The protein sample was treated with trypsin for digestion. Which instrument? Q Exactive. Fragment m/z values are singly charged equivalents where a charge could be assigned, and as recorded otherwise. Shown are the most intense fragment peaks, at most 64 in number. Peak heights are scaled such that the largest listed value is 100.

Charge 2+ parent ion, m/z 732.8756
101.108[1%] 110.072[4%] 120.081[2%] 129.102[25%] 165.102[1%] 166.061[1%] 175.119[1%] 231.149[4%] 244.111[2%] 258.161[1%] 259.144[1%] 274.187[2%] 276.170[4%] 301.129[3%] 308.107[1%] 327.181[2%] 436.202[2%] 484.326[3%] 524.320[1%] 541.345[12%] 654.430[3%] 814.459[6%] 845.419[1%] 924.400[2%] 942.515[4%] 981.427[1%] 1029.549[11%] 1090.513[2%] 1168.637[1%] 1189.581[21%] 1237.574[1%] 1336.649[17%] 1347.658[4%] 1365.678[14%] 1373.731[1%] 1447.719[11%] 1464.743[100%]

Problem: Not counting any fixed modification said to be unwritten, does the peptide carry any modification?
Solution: Yes. Modification(s): carbamidomethylation on C3 and carbamidomethylation on C6.

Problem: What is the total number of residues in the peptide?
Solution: 12 residues long.

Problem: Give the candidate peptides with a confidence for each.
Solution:
  KFC(cam)SQC(cam)IGPIRV: 0.99

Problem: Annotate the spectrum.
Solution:
m/z 101.108: a_1
m/z 120.081: F immonium
m/z 258.161: b_2-H2O
m/z 259.144: b_2-NH3
m/z 274.187: y_2
m/z 276.170: b_2
m/z 436.202: b_3
m/z 484.326: y_4
m/z 524.320: y_5-NH3
m/z 541.345: y_5
m/z 654.430: y_6
m/z 814.459: y_7
m/z 924.400: b_7
m/z 942.515: y_8
m/z 981.427: b_8
m/z 1029.549: y_9
m/z 1189.581: y_10
m/z 1336.649: y_11
m/z 1347.658: b_11
m/z 1464.743: precursor

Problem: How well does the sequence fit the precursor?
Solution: The calculated value is m/z 732.8761, and the resulting error is -0.7 ppm.

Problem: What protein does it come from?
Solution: ShKT domain-containing protein (NEMVEDRAFT_v1g241092, A7RW24), residues 120 to 131.

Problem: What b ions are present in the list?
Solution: b2, b3, b7, b8 and b11.